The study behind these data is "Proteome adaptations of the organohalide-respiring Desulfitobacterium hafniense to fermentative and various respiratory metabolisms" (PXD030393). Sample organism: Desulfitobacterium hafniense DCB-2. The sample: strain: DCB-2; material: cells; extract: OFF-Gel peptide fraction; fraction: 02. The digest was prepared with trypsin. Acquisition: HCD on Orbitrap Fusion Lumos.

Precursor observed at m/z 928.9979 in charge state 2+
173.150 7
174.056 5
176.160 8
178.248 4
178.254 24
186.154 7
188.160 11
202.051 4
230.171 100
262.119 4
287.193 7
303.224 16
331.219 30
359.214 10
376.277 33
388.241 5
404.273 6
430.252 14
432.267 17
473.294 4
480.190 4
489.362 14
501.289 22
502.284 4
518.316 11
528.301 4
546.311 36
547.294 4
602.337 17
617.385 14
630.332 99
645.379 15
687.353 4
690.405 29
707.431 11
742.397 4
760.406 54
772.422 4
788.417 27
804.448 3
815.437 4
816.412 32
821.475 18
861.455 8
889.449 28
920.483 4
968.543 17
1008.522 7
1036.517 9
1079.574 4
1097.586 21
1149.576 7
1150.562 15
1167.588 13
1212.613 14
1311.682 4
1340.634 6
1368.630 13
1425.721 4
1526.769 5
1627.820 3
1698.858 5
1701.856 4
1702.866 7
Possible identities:
* [TMT6plex]-TTNVDEFNW[Dioxidation]LK[TMT6plex]	fairly high
Theoretical neutral mass: 1855.9722 Da | Precursor error: +4.9 ppm | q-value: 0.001
Interpreted peaks: intact tag = 230.171 | int FN = 262.119 | a1 = 303.224 | b1 = 331.219 | y1 = 376.277 | a2 = 404.273 | b2 = 432.267 | int FNW[Dioxidation] = 480.190 | y2 = 489.362 | a3 = 518.316 | b3-H2O = 528.301 | b3 = 546.311 | a4 = 617.385 | b4 = 645.379 | y3-NH3 = 690.405 | y3 = 707.431 | b5-H2O = 742.397 | b5 = 760.406 | y4-NH3 = 804.448 | y4 = 821.475 | a6 = 861.455 | b6 = 889.449 | p-NH3++ = 920.483 | y5 = 968.543 | a7 = 1008.522 | b7 = 1036.517 | y6-H2O = 1079.574 | y6 = 1097.586 | b8 = 1150.562 | y7 = 1212.613 | y8 = 1311.682 | a9 = 1340.634 | b9 = 1368.630 | y9 = 1425.721 | y10 = 1526.769